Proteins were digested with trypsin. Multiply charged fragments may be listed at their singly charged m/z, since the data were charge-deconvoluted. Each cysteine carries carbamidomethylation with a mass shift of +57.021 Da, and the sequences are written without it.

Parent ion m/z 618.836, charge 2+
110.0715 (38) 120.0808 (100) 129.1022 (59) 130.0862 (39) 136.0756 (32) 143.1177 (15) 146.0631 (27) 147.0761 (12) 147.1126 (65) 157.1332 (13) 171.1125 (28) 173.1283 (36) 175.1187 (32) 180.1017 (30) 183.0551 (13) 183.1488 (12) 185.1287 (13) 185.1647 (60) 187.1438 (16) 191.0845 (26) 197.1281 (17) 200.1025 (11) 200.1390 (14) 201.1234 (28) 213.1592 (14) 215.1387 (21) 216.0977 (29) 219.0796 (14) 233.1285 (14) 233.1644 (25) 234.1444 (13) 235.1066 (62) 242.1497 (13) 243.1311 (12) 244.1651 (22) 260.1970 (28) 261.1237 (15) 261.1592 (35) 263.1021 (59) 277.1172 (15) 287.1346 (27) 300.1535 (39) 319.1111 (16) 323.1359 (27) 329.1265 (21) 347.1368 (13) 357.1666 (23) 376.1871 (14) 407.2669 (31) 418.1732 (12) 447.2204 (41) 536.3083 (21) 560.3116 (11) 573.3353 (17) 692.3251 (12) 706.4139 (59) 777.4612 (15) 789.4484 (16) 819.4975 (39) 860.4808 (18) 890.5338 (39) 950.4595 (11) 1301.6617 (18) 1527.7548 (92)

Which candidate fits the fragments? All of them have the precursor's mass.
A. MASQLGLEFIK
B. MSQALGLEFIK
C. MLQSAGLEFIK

Candidate B, MSQALGLEFIK. Series b and y, matched ions: 7 for A, 10 for B and 6 for C.

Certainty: high, 99%
Interpreted peaks: 120.0808 (immonium F); 147.1126 (y1); 706.4139 (y6); 129.1022 (y1-H2O); 447.2204 (int(GLEF)); 300.1535 (int(GLE)); 890.5338 (y8); 819.4975 (y7); 130.0862 (y1-NH3); 407.2669 (y3); 260.1970 (y2); 287.1346 (int(SQA)); 191.0845 (a2); 536.3083 (y4); 329.1265 (b3-H2O); 219.0796 (b2); 347.1368 (b3); 242.1497 (int(ALG)); 418.1732 (b4)